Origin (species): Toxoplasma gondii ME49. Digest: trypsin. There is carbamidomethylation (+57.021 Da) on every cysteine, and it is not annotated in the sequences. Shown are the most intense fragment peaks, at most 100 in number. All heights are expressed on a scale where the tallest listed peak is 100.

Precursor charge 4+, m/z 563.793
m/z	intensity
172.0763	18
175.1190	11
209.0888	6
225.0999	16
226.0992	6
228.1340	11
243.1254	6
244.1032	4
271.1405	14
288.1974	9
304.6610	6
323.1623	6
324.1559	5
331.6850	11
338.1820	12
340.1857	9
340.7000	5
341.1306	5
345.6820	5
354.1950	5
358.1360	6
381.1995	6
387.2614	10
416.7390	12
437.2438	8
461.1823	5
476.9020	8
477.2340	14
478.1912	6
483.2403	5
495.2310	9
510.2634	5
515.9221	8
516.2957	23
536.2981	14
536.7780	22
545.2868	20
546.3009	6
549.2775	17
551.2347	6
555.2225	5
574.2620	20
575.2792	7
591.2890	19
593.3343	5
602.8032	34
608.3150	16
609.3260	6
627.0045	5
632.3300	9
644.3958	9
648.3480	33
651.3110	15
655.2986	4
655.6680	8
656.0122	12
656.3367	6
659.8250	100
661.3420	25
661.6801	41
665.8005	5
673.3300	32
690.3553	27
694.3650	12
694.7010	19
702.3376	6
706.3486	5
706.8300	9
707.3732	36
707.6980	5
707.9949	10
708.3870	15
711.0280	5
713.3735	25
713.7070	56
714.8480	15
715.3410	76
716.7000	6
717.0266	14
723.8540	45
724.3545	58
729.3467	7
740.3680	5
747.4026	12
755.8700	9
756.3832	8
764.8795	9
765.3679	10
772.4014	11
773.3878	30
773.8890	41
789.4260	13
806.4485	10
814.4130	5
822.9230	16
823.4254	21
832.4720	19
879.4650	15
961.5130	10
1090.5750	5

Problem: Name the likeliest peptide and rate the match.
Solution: NGVSHLVVQNDQEGMKEVLR (0.99)

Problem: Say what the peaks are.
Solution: 175.1190 = y1, 225.0999 = internal SH, 228.1340 = internal VQ, 271.1405 = b3, 304.6610 = b6 2+, 338.1820 = internal SHL, 345.6820 = b7-NH3 2+, 354.1950 = b7 2+, 358.1360 = internal QND, 416.7390 = y7 2+, 495.2310 = b5, 536.7780 = y9-NH3 2+, 545.2868 = y9 2+, 591.2890 = b6-NH3, 602.8032 = y10 2+, 608.3150 = b6, 632.3300 = y16 3+, 651.3110 = y11-NH3 2+, 659.8250 = y11 2+, 661.3420 = y17 3+, 661.6801 = y17 3+ isotope, 690.3553 = b7-NH3, 694.3650 = y18 3+, 694.7010 = y18 3+ isotope, 702.3376 = b13-NH3 2+, 713.3735 = y19 3+, 713.7070 = y19 3+ isotope, 714.8480 = y12-H2O 2+, 715.3410 = y12-NH3 2+, 723.8540 = y12 2+, 724.3545 = y12 2+ isotope, 764.8795 = y13-NH3 2+, 773.3878 = y13 2+, 773.8890 = y13 2+ isotope, 789.4260 = b8-NH3, 806.4485 = b8, 814.4130 = y14-NH3 2+, 822.9230 = y14 2+, 823.4254 = y14 2+ isotope, 832.4720 = y7, 879.4650 = y15 2+, 961.5130 = y8

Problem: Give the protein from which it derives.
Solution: Acetyl-CoA carboxylase ACC1 (ACC1, S8FE00), residues 2172 to 2191.

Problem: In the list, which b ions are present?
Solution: b3, b5, b6, b7 and b8.